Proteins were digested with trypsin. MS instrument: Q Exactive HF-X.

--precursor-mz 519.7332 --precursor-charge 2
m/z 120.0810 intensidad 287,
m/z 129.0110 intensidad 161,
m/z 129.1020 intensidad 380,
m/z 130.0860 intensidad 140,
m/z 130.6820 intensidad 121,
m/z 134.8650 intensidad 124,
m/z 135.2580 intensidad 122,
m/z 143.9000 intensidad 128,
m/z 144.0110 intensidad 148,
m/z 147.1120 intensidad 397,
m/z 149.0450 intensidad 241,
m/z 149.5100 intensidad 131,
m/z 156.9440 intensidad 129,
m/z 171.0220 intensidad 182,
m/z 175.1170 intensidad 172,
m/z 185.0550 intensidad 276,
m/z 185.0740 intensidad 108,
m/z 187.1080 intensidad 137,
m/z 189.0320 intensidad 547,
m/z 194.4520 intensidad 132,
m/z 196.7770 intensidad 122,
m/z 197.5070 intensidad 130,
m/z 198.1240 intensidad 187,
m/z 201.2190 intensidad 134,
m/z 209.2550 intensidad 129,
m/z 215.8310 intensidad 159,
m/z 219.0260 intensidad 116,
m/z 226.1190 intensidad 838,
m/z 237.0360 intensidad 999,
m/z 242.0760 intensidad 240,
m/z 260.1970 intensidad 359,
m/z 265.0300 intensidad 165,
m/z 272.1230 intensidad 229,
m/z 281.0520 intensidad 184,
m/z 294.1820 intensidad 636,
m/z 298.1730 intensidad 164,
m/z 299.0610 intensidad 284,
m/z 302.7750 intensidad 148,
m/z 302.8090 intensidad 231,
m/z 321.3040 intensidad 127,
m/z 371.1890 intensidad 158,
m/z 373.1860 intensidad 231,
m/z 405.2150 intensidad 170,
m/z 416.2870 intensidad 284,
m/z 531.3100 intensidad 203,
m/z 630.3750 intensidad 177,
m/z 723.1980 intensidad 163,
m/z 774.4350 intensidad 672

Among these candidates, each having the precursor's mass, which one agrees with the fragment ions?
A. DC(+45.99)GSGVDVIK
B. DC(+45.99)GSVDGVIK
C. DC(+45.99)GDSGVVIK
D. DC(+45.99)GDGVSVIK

Option: B; peptide: DC(+45.99)GSVDGVIK. Series b and y, matched ions: 5 for A, 7 for B, 4 for C and 4 for D.

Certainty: 0.99
Marked peaks:
y1 147.1120
y2 260.1970
y4 416.2870
y5 531.3100
y6 630.3750
y8 774.4350
b2 265.0300
y1-18 129.1020
y1-17 130.0860
a2 237.0360
int(VDG) 272.1230
int(VDGV) 371.1890